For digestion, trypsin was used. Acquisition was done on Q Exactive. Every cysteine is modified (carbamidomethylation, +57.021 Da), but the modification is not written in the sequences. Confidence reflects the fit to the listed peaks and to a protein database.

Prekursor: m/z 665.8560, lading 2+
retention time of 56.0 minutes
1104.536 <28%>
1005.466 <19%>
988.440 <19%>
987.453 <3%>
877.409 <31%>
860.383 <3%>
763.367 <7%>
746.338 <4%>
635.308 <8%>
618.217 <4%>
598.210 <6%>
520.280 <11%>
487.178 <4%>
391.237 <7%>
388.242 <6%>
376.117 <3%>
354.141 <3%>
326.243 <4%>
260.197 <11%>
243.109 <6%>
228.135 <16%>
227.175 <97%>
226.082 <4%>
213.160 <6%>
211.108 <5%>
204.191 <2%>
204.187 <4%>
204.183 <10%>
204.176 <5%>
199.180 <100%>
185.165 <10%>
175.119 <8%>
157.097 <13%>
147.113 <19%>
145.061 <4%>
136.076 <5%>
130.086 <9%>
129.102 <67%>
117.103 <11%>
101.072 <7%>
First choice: LLVQNQDEMLK
How sure: 0.85
Next best: LLVQNQDEMIK - 0.10
Leucine and isoleucine cannot be told apart here.
Modified residues: none
Molecular formula: C57H99N15O19S
Error: +0.9 ppm
Matched intensity: 85%
Cleavages seen: 9 of 10
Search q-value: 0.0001
Order taken from the database: none
Assigned peaks for the first candidate:
* 147.113 = y1
* 260.197 = y2
* 391.237 = y3
* 520.280 = y4
* 635.308 = y5
* 763.367 = y6
* 877.409 = y7
* 1005.466 = y8
* 1104.536 = y9
* 227.175 = b2
* 326.243 = b3
* 129.102 = y1-H2O
* 130.086 = y1-NH3
* 746.338 = y6-NH3
* 860.383 = y7-NH3
* 987.453 = y8-H2O
* 988.440 = y8-NH3
* 199.180 = a2
* 185.165 = int. LV-CO
* 213.160 = int. LV
* 228.135 = int. VQ
* 243.109 = int. QN
* 376.117 = int. DEM
* 487.178 = int. NQDE
* 101.072 = imm. Q